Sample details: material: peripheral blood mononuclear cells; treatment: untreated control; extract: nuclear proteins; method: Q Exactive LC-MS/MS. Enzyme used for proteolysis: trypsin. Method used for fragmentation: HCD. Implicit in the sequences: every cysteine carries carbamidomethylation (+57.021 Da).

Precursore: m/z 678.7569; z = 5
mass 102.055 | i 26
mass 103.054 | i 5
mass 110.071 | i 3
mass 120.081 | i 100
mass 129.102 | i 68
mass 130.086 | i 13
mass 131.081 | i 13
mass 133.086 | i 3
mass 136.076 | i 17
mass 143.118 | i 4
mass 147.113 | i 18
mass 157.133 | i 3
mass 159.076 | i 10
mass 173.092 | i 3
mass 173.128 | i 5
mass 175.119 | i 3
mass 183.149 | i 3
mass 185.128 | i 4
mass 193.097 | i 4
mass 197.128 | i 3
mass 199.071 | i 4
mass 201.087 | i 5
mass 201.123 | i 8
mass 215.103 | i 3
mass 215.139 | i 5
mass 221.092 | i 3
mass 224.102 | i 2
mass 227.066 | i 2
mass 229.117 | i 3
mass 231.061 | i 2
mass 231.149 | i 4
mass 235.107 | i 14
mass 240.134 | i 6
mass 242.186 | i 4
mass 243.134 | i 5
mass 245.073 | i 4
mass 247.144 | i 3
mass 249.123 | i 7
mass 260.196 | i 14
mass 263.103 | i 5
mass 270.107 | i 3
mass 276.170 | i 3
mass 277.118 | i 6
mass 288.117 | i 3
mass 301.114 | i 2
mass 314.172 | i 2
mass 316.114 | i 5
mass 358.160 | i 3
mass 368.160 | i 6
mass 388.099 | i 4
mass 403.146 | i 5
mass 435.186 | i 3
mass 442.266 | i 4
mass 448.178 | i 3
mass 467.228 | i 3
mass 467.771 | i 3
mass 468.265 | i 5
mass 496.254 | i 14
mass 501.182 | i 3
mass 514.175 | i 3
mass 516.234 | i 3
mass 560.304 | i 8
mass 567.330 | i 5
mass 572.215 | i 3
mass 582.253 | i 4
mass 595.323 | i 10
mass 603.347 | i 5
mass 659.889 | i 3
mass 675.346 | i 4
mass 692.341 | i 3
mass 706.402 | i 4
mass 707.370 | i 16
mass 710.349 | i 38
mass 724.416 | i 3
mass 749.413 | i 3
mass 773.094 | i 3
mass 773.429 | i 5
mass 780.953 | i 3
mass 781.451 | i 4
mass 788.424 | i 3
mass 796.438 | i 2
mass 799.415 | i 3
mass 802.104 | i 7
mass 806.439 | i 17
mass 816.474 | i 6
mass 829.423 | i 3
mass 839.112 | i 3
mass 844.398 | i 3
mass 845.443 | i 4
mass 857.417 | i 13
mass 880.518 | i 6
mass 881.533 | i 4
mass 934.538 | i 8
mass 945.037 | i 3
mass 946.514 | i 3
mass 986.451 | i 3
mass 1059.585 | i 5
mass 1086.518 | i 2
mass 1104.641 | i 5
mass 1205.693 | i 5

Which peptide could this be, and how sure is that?
KFGYVDFESAEDLEKALELTGLKVFGNEIK
Estimated probability: 0.99
Lower-ranked matches: nothing close

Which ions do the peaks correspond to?
102.06: Imm-E
120.08: Imm-F
129.10: y1-18
130.09: y1-17
131.08: int(SA-28)
136.08: Imm-Y
147.11: y1
157.13: int(AL-28)
159.08: int(SA)
173.09: int(AE-28)
185.13: int(AL)
193.10: int(GY-28)
197.13: int(LT-18)
201.09: int(AE)
201.12: int(DL-28)
215.10: int(VD)
215.14: int(LT)
221.09: int(GY)
229.12: int(DL)
235.11: int(DF-28)
242.19: y2-18
243.13: int(LE)
247.14: int(VF)
249.12: int(FE-28)
260.20: y2
263.10: int(DF)
270.11: int(ESA-18)
276.17: b2
277.12: int(FE)
288.12: int(ESA)
301.11: int(GNE)
314.17: int(ALE)
316.11: int(AED)
358.16: int(EDL)
368.16: int(FGY)
403.15: int(SAED)
435.19: int(GYVD)
442.27: int(LEKA)
467.23: int(FGYV)
467.77: y8(2+)
496.25: b4
560.30: y5
567.33: a5
595.32: b5
603.35: y11(2+)
659.89: y12(2+)
675.35: precursor-17(5+)
692.34: b6-18
706.40: y19(3+)
707.37: y6
710.35: b6
724.42: y13(2+)
749.41: y20(3+)
773.09: y21(3+)
773.43: y21(3+)+i
780.95: y14(2+)
781.45: y14(2+)+i
788.42: y7-18
802.10: y22(3+)
806.44: y7
816.47: y15(2+)
829.42: a7
857.42: b7
880.52: y16(2+)
934.54: y8
945.04: y17(2+)
986.45: b8
1104.64: y10
1205.69: y11